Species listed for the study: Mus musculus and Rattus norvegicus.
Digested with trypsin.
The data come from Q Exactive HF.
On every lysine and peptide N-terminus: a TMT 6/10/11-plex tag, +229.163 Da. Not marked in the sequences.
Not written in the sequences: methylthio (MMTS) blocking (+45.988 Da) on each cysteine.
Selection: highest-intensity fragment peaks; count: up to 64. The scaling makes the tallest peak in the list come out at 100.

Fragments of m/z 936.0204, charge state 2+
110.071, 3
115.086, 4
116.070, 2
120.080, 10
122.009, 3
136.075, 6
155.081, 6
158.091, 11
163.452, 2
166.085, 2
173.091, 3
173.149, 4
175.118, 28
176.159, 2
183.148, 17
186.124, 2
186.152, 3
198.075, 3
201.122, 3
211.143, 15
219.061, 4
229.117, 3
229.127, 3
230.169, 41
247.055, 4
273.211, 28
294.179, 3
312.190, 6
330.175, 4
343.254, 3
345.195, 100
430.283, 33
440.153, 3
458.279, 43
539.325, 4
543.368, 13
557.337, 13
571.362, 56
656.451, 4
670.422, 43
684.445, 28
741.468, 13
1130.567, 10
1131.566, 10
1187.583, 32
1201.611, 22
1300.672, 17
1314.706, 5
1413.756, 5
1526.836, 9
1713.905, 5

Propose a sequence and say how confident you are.
* DLLLGPCVDLPLTAR - 99%

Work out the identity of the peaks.
- 155.081: GP internal
- 158.091: y1-NH3
- 173.091: TA internal
- 175.118: y1
- 183.148: LP-CO internal
- 201.122: DL-CO internal
- 211.143: LP internal
- 219.061: PC-CO internal
- 229.117: DL internal
- 229.127: y2-NH3
- 230.169: intact tag
- 247.055: PC internal
- 294.179: PLT-H2O internal
- 312.190: PLT internal
- 330.175: y3-NH3
- 345.195: b1
- 430.283: a2
- 458.279: b2
- 539.325: y5-H2O
- 543.368: a3
- 557.337: y5
- 571.362: b3
- 656.451: a4
- 670.422: y6
- 684.445: b4
- 741.468: b5
- 1130.567: y10
- 1131.566: y10 13C
- 1187.583: y11
- 1201.611: b9
- 1300.672: y12
- 1314.706: b10
- 1413.756: y13
- 1526.836: y14